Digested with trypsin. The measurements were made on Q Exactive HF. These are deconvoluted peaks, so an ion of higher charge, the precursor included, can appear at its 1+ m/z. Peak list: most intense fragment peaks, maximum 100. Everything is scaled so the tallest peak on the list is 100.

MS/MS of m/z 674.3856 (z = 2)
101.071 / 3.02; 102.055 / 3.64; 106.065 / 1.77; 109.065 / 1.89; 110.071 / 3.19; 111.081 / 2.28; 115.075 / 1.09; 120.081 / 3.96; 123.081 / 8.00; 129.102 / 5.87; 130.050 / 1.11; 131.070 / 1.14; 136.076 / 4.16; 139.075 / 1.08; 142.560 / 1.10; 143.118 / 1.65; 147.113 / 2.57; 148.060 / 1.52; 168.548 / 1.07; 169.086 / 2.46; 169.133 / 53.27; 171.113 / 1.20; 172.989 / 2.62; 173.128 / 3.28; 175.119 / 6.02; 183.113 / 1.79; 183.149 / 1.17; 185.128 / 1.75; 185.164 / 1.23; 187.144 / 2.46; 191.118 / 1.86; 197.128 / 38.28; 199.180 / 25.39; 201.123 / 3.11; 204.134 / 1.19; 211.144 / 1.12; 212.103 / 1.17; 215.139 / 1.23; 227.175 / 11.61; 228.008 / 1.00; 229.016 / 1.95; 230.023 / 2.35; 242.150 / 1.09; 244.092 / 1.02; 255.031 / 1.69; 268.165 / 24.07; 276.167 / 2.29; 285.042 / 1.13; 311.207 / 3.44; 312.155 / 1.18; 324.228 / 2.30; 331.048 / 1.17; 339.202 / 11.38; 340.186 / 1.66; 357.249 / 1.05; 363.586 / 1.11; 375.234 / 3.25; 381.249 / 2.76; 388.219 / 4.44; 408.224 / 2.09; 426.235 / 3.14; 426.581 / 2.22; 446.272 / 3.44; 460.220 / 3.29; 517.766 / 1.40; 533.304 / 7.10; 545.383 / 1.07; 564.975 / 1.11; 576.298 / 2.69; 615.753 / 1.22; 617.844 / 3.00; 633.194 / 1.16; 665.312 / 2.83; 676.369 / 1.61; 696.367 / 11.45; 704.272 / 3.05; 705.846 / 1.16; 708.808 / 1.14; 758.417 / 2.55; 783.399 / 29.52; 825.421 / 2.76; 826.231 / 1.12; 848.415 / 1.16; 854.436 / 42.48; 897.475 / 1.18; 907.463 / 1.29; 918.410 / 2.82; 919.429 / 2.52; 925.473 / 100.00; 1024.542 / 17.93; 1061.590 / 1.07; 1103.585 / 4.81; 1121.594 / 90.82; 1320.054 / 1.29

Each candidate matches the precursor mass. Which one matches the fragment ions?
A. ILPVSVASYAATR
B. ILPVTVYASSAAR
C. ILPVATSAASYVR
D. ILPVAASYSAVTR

ILPVAASYSAVTR, listed as D.

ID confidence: confident
Labelled peaks:
| m/z | ion |
|---|---|
| 175.119 | y1 |
| 276.167 | y2 |
| 375.234 | y3 |
| 446.272 | y4 |
| 533.304 | y5 |
| 696.367 | y6 |
| 783.399 | y7 |
| 854.436 | y8 |
| 925.473 | y9 |
| 1024.542 | y10 |
| 1121.594 | y11 |
| 617.844 | y12++ |
| 227.175 | b2 |
| 324.228 | b3 |
| 907.463 | y9-H2O |
| 1103.585 | y11-H2O |
| 199.180 | a2 |
| 143.118 | internal-VA-CO |
| 169.133 | internal-PV-CO |
| 171.113 | internal-VA |
| 173.128 | internal-VT-CO |
| 183.113 | internal-VT-H2O |
| 183.149 | internal-LP-CO |
| 197.128 | internal-PV |
| 201.123 | internal-VT |
| 211.144 | internal-LP |
| 242.150 | internal-VAA |
| 268.165 | internal-PVA |
| 339.202 | internal-PVAA |
| 381.249 | internal-LPVA |
| 426.235 | internal-PVAAS |
| 136.076 | Imm-Y |